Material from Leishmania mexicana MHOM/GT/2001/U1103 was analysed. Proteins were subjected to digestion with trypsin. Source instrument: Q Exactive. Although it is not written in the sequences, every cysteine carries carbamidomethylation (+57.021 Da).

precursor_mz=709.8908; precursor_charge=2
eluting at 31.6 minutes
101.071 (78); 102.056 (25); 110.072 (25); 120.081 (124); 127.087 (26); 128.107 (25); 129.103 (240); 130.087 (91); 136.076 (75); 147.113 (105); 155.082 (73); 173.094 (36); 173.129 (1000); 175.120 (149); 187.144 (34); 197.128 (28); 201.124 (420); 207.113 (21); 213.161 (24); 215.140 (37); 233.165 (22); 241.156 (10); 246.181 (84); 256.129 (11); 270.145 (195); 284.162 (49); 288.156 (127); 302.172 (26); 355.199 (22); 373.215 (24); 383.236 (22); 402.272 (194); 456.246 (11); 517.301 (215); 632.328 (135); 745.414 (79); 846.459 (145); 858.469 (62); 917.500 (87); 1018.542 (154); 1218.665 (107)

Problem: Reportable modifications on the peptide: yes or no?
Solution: Yes. The peptide carries the following: deamidation on N10.

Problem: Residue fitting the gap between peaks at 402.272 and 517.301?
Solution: The spacing comes out at 115.029. That corresponds to asparagine (N) with deamidation, residue mass 115.027.

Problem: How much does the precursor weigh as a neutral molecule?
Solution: Mass (neutral) 1417.767 Da, computed as (m/z − 1.00728) × 2.

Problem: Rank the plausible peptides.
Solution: TVSLTATIDN(deam)GVVK
Confidence: 99%

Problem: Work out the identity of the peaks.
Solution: y1-H2O = 129.10 | y1-NH3 = 130.09 | y1 = 147.11 | TA-H2O internal = 155.08 | TA internal = 173.09 | a2 = 173.13 | LT-CO internal = 187.14 | LT-H2O internal = 197.13 | b2 = 201.12 | LT internal = 215.14 | y2 = 246.18 | b3-H2O = 270.15 | SLT-H2O internal = 284.16 | b3 = 288.16 | SLT internal = 302.17 | y7(2+) = 373.22 | b4-H2O = 383.24 | y4 = 402.27 | y5 = 517.30 | y6 = 632.33 | y7 = 745.41 | y8 = 846.46 | y9 = 917.50 | y10 = 1018.54 | y12 = 1218.67

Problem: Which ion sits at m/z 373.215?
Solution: mz=373.215; ion=y7(2+); description=the last 7 residues (IDNGVVK), charge 2+

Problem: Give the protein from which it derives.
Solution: Paraflagellar rod protein 2C (LMXM_16_1430, E9AQV6), residues 211 to 224.

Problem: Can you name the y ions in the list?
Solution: y1, y2, y4, y5, y6, y7, y8, y9, y10 and y12.

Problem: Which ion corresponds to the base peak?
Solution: m/z 173.129: a2, the first 2 residues (TV), charge 1+, minus CO.